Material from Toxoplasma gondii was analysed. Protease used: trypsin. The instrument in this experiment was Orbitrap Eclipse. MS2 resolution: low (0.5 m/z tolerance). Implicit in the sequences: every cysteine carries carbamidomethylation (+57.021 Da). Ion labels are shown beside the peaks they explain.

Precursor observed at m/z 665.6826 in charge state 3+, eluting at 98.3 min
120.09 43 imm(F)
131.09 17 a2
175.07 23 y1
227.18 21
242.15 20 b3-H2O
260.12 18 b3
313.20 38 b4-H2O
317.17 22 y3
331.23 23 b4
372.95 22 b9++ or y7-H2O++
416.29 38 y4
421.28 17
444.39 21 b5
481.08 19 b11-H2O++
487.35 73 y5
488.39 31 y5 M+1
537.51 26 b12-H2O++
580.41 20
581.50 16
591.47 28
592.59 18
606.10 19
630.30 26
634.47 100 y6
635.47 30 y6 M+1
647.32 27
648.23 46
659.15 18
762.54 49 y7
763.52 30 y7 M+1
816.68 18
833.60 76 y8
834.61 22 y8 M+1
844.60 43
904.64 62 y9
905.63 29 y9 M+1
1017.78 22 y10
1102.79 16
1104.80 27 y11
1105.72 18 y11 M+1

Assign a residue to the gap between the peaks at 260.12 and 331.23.
A residue mass of 71.04, that of alanine (A), matches the observed gap of 71.11.

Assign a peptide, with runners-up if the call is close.
- SATALGDGAFSLAAQFAVAAR (very high)